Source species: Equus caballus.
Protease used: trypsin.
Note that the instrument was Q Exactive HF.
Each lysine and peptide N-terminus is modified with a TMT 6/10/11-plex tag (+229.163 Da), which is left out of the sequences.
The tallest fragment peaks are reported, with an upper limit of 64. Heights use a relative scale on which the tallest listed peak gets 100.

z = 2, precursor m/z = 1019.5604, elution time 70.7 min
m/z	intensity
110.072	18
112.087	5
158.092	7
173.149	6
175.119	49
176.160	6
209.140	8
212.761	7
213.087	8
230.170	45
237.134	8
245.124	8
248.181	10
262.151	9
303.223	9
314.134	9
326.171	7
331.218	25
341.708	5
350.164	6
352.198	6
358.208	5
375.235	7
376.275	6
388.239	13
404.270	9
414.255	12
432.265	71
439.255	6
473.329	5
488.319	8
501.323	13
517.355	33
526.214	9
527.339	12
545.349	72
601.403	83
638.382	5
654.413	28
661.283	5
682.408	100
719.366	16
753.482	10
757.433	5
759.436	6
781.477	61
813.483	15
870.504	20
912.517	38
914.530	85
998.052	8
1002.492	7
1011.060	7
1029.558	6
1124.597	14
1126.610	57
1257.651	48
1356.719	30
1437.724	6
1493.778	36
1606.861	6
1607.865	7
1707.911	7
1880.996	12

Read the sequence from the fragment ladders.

The neutral mass calculated from the precursor m/z 1019.5604 and charge 2+ is 2037.106 Da.

The y ladder begins at 19.018 (water plus a proton) and is read from the C-terminus:
y1 175.119: +156.101 = R
y2 262.151: +87.032 = S
y3 375.235: +113.084 = L/I
y4 488.319: +113.084 = L/I
y5 601.403: +113.084 = L/I
y7 813.483: +212.080 = a gap, perhaps D + P
y8 914.530: +101.047 = T
y9 1029.558: +115.028 = D
y10 1126.610: +97.052 = P
y11 1257.651: +131.041 = M
y12 1356.719: +99.068 = V
y13 1493.778: +137.059 = H
y14 1606.861: +113.083 = L/I
y15 1707.911: +101.050 = T
MH+ exceeds the last y ion by 330.20, corresponding to T with the terminal +229.16

We read the b series from the N-terminus, starting from a proton (1.007):
b1 331.218: +330.211 = T with the terminal +229.16
b2 432.265: +101.047 = T
b3 545.349: +113.084 = L/I
b4 682.408: +137.059 = H
b5 781.477: +99.069 = V
b6 912.517: +131.040 = M
b8 1124.597: +212.080 = a gap, perhaps D + P
b ion 1437.724: +313.127 = an unassigned stretch

What the steps support is TTLHVMPDT<212.080>LLLSR; they leave the rest open. L stands for leucine or isoleucine, which have the same mass.

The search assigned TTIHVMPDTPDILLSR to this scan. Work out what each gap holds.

PD weighs 212.080, for the gap of 212.080.
Peptide mass: 2037.113 Da (calculated).

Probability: 0.99
Assigned peaks:
| m/z | ion |
|---|---|
| 682.41 | b4 |
| 914.53 | y8 |
| 601.40 | y5 |
| 545.35 | b3 |
| 432.27 | b2 |
| 781.48 | b5 |
| 1126.61 | y10 |
| 175.12 | y1 |
| 1257.65 | y11 |
| 230.17 | intact tag |
| 912.52 | b6 |
| 1493.78 | y13 |
| 517.36 | a3 |
| 1356.72 | y12 |
| 654.41 | a4 |
| 331.22 | b1 |
| 110.07 | H immonium |
| 719.37 | b11++ |
| 813.48 | y7 |
| 1124.60 | b8 |
| 414.26 | b2-H2O |
| 527.34 | b3-H2O |
| 753.48 | a5 |
| 404.27 | a2 |
| 526.21 | int PDTPD |
| 262.15 | y2 |
| 303.22 | a1 |
| 314.13 | int PDT |
| 237.13 | int HV |
| 213.09 | int PD |
| 209.14 | int HV-CO |
| 488.32 | y4 |
| 245.12 | y2-NH3 |
| 1607.87 | y14 isotope |
| 326.17 | int PDI |
| 158.09 | y1-NH3 |
| 1707.91 | y15 |
| 375.24 | y3 |
| 1606.86 | y14 |
| 1029.56 | y9 |
| 352.20 | int TIH |
| 1437.72 | b11 |
| 439.26 | int PDIL |
| 358.21 | y3-NH3 |
| 112.09 | R-NH3 immonium |